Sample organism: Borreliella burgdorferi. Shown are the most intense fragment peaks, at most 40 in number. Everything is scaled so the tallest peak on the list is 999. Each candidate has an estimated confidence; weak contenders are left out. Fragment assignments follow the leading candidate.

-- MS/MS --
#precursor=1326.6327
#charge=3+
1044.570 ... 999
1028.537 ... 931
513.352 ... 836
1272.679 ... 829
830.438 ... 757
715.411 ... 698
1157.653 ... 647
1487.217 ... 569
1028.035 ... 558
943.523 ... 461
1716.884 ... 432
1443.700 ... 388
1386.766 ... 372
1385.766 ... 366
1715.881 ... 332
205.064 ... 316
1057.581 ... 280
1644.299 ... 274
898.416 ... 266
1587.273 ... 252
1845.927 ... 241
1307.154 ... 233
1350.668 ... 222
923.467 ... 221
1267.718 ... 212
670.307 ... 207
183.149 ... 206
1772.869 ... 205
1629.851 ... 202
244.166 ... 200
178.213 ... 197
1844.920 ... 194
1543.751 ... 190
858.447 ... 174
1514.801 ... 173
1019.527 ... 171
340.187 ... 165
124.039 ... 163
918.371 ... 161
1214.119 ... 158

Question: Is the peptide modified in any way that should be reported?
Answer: Yes. Mods: oxidation on M2 and deamidation on N24.

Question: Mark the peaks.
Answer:
205.064,b2
244.166,y2
340.187,int. EPI
513.352,y4
715.411,y6
830.438,y7
923.467,y16^2+
943.523,y8
1019.527,y18-18^2+
1028.537,y18^2+
1044.570,y9
1157.653,y10
1214.119,y21^2+
1272.679,y11
1307.154,y23^2+
1350.668,y24^2+
1385.766,y12
1386.766,y12 isotope
1443.700,y26^2+
1487.217,y27^2+
1514.801,y13
1543.751,y28^2+
1587.273,y29^2+
1629.851,y14
1644.299,y30^2+
1716.884,y15
1772.869,y33^2+
1845.927,y16

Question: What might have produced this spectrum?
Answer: GM[+15.9949]TQGSLNSLSGESGELEEPIESN[+0.9840]EIDLTIDSDLRPK
P(correct): 99%

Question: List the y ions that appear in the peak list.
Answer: y2, y4, y6, y7, y8, y9, y10, y11, y12, y13, y14, y15, y16, y18, y21, y23, y24, y26, y27, y28, y29, y30 and y33.

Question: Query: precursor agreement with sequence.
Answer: The m/z calculates to 1326.6267, so the error is +4.5 ppm.

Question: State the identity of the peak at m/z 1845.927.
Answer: The peak at m/z 1845.927 is assigned to y16, which represents the last 16 residues (ESNEIDLTIDSDLRPK), charge 1+.